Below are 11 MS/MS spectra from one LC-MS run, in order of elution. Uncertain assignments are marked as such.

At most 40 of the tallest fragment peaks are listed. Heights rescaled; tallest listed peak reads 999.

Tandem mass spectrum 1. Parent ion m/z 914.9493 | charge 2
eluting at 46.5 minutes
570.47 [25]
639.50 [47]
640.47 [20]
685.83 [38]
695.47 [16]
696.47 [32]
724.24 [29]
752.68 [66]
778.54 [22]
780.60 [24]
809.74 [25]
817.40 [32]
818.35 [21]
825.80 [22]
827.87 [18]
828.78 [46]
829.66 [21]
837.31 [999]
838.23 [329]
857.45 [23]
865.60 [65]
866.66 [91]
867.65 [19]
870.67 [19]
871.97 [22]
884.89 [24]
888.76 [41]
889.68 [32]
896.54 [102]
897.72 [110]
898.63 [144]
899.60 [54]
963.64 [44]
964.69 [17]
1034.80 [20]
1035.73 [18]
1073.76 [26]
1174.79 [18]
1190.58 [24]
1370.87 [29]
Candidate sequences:
1. VGP[+15.9949]P[+15.9949]GPSGNAGPP[+15.9949]GPP[+15.9949]GPAGK (doubtful, 30%)
2. something else (leaning, 70%)
Fragment matches: 639.50: y7+; 696.47: y8+; 809.74: y9+; 963.64: y11+; 1034.80: y12+; 780.60: y18++; 837.31: y19++; 865.60: y20++; 866.66: b10+; 1190.58: b14+; 778.54: b9-NH3+; 640.47: y7+ isotope; 867.65: b10+ isotope; 964.69: y11+ isotope

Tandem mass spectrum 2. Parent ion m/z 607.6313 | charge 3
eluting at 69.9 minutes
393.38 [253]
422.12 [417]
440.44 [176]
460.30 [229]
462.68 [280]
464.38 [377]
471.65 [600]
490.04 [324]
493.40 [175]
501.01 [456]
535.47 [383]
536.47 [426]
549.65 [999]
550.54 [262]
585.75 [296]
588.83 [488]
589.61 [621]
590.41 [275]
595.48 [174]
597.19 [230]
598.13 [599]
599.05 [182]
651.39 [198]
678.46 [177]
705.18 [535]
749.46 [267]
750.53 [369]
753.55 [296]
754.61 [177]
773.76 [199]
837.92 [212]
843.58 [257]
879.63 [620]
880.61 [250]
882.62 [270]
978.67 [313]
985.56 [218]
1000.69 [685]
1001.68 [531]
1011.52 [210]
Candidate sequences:
1. RGSIGEN[+0.9840]QVEVM[+15.9949]VEEK (doubtful, 30%)
2. RGSIGENQ[+0.9840]VEVM[+15.9949]VEEK (doubtful, 15%)
3. something else (tentative, 55%)
Fragment matches (top candidate): 651.39: y5+; 750.53: y6+; 879.63: y7+; 440.44: y7++; 978.67: y8+; 490.04: y8++; 843.58: b8+; 536.47: b10++; 773.76: b14++; 837.92: b15++; 880.61: y7+ isotope

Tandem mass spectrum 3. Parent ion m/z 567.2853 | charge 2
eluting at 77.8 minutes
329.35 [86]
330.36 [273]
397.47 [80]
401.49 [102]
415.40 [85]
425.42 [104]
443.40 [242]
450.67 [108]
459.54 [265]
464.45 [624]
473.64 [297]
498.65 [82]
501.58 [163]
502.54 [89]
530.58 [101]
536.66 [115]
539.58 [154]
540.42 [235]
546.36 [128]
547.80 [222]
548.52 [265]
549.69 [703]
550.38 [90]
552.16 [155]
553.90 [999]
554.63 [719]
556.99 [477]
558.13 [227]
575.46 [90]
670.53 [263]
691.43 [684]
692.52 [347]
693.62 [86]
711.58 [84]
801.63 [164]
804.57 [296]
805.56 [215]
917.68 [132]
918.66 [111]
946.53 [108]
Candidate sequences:
1. TN[+0.9840]LLQVC[+57.0215]ER (fairly confident, 95%)
Explained intensity: 35%; Backbone bonds with an ion: 4 of 8; Protein match: Vinculin (VCL, P18206); Protein positions: 1047-1055; Order taken from the database: T1-N2, Q5-V6, C7-R9
Fragment matches: 464.45: y3+; 691.43: y5+; 804.57: y6+; 917.68: y7+; 459.54: y7++; 330.36: b3+; 443.40: b4+; 670.53: b6+; 546.36: y4-NH3+; 425.42: b4-H2O+; 415.40: a4+; 692.52: y5+ isotope

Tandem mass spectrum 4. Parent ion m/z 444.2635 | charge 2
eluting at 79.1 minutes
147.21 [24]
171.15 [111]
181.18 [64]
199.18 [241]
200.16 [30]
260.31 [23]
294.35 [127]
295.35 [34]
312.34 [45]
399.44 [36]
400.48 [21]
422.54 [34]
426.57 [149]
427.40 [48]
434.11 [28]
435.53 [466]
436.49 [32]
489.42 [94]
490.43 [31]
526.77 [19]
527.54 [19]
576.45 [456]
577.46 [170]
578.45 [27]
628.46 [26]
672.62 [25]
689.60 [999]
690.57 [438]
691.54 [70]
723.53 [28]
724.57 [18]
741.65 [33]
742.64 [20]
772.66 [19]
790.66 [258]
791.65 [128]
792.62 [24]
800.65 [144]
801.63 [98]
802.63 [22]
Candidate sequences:
1. PTISTQLK (confident, 99%)
Explained intensity: 83%; Backbone bonds with an ion: 6 of 7; Protein match: Vinculin (VCL, P18206); Protein positions: 1057-1064; Order taken from the database: T5-Q6
Fragment matches: 147.21: y1+; 260.31: y2+; 489.42: y4+; 576.45: y5+; 689.60: y6+; 790.66: y7+; 199.18: b2+; 312.34: b3+; 399.44: b4+; 628.46: b6+; 741.65: b7+; 672.62: y6-NH3+; 772.66: y7-H2O+; 181.18: b2-H2O+; 294.35: b3-H2O+; 723.53: b7-H2O+; 171.15: a2+; 435.53: parent-H2O++; 490.43: y4+ isotope; 577.46: y5+ isotope; 690.57: y6+ isotope; 742.64: b7+ isotope; 791.65: y7+ isotope

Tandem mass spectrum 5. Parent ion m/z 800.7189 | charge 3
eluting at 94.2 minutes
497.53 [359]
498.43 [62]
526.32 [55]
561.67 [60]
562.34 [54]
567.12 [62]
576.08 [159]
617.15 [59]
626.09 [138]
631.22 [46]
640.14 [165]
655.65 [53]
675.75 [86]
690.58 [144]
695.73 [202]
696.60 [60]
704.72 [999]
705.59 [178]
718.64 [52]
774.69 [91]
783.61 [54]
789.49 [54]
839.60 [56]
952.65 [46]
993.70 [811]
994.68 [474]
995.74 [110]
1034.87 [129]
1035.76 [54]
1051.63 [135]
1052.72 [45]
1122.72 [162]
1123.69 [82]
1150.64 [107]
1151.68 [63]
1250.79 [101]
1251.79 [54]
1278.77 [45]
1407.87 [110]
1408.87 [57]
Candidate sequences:
1. KD[+14.0157]GSC[+57.0215]GVAYVVQEPGDYEVSVK (leaning, 70%)
2. K[+14.0157]DGSC[+57.0215]GVAYVVQEPGDYEVSVK (doubtful, 20%)
Protein match: Filamin-A (FLNA, P21333); Protein positions: 2289-2310
Fragment matches (top candidate): 839.60: y7+; 993.70: y9+; 497.53: y9++; 1122.72: y10+; 1250.79: y11+; 626.09: y11++; 675.75: y12++; 562.34: b5+; 718.64: b7+; 789.49: b8+; 952.65: b9+; 1051.63: b10+; 526.32: b10++; 1150.64: b11+; 576.08: b11++; 1278.77: b12+; 640.14: b12++; 1407.87: b13+; 704.72: b13++; 617.15: y11-H2O++; 567.12: b11-H2O++; 695.73: b13-H2O++; 690.58: a7+; 1034.87: b19++ or y19-H2O++; 994.68: y9+ isotope; 1052.72: b10+ isotope; 1123.69: y10+ isotope; 1151.68: b11+ isotope; 1251.79: y11+ isotope; 1408.87: b13+ isotope

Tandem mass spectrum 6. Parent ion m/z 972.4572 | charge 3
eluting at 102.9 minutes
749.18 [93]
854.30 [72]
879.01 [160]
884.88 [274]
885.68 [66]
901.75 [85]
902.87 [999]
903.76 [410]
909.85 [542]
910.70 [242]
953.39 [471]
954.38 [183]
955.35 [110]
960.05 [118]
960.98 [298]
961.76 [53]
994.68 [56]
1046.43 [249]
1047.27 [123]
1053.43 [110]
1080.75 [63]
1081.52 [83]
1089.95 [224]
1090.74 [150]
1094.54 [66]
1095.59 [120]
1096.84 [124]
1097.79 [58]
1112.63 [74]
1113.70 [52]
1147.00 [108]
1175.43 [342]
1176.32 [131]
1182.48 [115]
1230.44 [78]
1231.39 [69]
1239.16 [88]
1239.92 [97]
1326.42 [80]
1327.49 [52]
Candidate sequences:
1. YTC[+71.0371]QGNSWTPPISNSLTC[+57.0215]EKDTLTK (leaning, 70%)
2. something else (doubtful, 30%)
Fragment matches: 994.68: y8+; 1095.59: y9+; 749.18: y13++; 902.87: y16++; 953.39: y17++; 1046.43: y18++; 1089.95: y19++; 1147.00: y20++; 1175.43: y21++; 1239.16: y22++; 1326.42: y23++; 1112.63: b9+; 1080.75: y19-H2O++; 1094.54: b9-H2O+; 1113.70: b9+ isotope

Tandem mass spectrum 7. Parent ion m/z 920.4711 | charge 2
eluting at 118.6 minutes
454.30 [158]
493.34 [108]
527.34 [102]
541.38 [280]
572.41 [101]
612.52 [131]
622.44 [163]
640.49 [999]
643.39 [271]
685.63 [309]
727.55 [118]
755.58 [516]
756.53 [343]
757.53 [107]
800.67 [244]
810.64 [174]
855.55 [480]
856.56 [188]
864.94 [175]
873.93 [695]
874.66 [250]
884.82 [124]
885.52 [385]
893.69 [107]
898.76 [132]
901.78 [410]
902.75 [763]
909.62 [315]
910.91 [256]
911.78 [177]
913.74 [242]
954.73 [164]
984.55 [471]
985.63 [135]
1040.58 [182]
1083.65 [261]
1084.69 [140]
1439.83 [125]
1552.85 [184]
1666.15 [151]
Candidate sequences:
1. [+27.9949]-SPEQQETVLDGNLIIR (doubtful, 35%)
2. something else (leaning, 65%)
Fragment matches: 685.63: y6+; 800.67: y7+; 913.74: y8+; 727.55: b6+; 1040.58: b9+; 1439.83: b13+; 1552.85: b14+; 909.62: b8-H2O+

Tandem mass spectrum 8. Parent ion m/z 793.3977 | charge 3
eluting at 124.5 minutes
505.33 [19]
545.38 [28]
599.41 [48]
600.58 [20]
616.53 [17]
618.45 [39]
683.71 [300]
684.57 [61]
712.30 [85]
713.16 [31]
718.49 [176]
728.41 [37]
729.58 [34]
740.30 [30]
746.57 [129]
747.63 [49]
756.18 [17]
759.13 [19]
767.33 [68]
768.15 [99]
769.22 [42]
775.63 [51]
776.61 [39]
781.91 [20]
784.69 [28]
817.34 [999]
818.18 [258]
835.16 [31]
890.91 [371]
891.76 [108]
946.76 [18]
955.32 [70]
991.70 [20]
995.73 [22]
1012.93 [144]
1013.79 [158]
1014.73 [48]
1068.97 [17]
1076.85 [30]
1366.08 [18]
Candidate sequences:
1. LLQDEFPGIPSPLD[+14.0157]AAVEC[+57.0215]HR (doubtful, 20%)
2. LLQDEFPGIPSPLDAAVE[+14.0157]C[+57.0215]HR (doubtful, 15%)
3. something else (leaning, 65%)
Fragment matches (top candidate): 683.71: y12++; 740.30: y13++; 817.34: y15++; 545.38: y15+++; 890.91: y16++; 955.32: y17++; 1012.93: y18++; 1076.85: y19++; 599.41: b5+; 746.57: b6+; 1013.79: b9+; 712.30: y19-H2O+++; 728.41: b6-H2O+; 995.73: b9-H2O+; 718.49: y19+++ or a6+; 600.58: b5+ isotope; 747.63: b6+ isotope; 1014.73: b9+ isotope

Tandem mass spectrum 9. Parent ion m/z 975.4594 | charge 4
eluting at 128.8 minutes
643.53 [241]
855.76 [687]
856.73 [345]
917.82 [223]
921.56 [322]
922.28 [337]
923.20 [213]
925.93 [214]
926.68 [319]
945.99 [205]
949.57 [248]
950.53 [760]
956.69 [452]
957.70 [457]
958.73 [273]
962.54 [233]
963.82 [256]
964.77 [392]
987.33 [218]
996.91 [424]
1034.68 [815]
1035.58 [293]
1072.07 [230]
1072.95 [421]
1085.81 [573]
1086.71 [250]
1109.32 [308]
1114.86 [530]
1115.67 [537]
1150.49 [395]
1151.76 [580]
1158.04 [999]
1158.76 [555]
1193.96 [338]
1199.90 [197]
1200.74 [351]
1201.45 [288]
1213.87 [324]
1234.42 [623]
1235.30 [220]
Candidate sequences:
1. TPTQEQLLAAAMAAARGEDEDEVSEAQETPDHAIFR at M+1 (doubtful, 30%)
2. TPTQ[+0.9840]EQLLAAAMAAARGEDEDEVSEAQETPDHAIFR (doubtful, 15%)
3. TPTQEQ[+0.9840]LLAAAMAAARGEDEDEVSEAQETPDHAIFR (doubtful, 15%)
4. TPTQEQLLAAAMAAARGEDEDEVSEAQ[+0.9840]ETPDHAIFR (doubtful, 5%)
5. something else (doubtful, 35%)
Fragment matches (top candidate): 643.53: y5+; 855.76: y7+; 956.69: y8+; 1213.87: y10+; 987.33: y17++; 1109.32: y19++; 949.57: y26+++; 996.91: y28+++; 1072.07: y30+++; 1114.86: y31+++; 1158.04: y32+++; 963.82: b19++; 1150.49: b22++; 1199.90: b23++; 1085.81: y9+ or b21++; 856.73: y7+ isotope

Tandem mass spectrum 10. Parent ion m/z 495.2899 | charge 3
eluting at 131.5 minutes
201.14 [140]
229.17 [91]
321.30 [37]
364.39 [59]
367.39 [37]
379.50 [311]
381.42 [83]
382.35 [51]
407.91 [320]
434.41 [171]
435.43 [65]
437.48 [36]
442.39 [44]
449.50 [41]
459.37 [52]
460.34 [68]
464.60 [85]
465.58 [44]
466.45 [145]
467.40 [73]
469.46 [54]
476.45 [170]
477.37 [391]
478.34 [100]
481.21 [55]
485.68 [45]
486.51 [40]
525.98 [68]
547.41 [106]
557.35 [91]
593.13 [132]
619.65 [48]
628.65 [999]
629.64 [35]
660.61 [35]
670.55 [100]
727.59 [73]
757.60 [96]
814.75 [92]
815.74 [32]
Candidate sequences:
1. DIASGLIGPLIIC[+71.0371]K (leaning, 75%)
2. something else (doubtful, 25%)
Fragment matches: 321.30: y2+; 434.41: y3+; 547.41: y4+; 757.60: y6+; 379.50: y6++; 814.75: y7+; 407.91: y7++; 464.60: y8++; 593.13: y11++; 628.65: y12++; 229.17: b2+; 557.35: b6+; 670.55: b7+; 727.59: b8+; 364.39: b8++; 469.46: b10++; 525.98: b11++; 201.14: a2+; 435.43: y3+ isotope; 815.74: y7+ isotope

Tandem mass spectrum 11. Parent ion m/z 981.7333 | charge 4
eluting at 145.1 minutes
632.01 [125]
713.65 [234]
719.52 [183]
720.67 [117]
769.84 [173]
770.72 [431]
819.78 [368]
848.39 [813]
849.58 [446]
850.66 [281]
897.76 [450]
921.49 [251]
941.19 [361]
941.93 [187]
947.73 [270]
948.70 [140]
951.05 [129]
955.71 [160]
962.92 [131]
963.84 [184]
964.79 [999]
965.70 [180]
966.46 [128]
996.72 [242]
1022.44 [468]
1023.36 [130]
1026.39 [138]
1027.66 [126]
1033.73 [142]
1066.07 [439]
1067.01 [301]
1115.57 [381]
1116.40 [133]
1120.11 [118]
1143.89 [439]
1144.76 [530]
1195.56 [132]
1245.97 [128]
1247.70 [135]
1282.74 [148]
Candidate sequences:
1. ALC[+57.0215]GFTEAAAQAAYLVGVSDPN[+0.9840]SQAGQQGLVEPTQFAR (tentative, 45%)
2. ALC[+57.0215]GFTEAAAQAAYLVGVSDPNSQ[+0.9840]AGQQGLVEPTQFAR (doubtful, 15%)
3. ALC[+57.0215]GFTEAAAQAAYLVGVSDPNSQAGQQGLVEPTQFAR at M+1 (doubtful, 10%)
4. ALC[+57.0215]GFTEAAAQAAYLVGVSDPNSQAGQ[+0.9840]QGLVEPTQFAR (doubtful, 5%)
5. something else (doubtful, 25%)
Fragment matches (top candidate): 719.52: y6+; 848.39: y7+; 947.73: y8+; 1245.97: y11+; 1022.44: y19++; 1066.07: y20++; 1115.57: y21++; 1143.89: y22++; 921.49: b9+; 941.19: b19++; 1247.70: b25++; 849.58: y7+ isotope; 948.70: y8+ isotope

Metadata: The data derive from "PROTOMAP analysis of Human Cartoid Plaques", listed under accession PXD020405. Origin (species): Homo sapiens. Sample conditions: material: carotid atherosclerotic plaque tissue; clinical group: carotid atherosclerosis; method: SDS-PAGE in-gel tryptic digest, label-free LC-MS/MS; fraction: gel band 4. Peptides were produced with trypsin as the protease. Method used for fragmentation: CID. Low-resolution MS/MS; allow 0.5 m/z on fragment masses.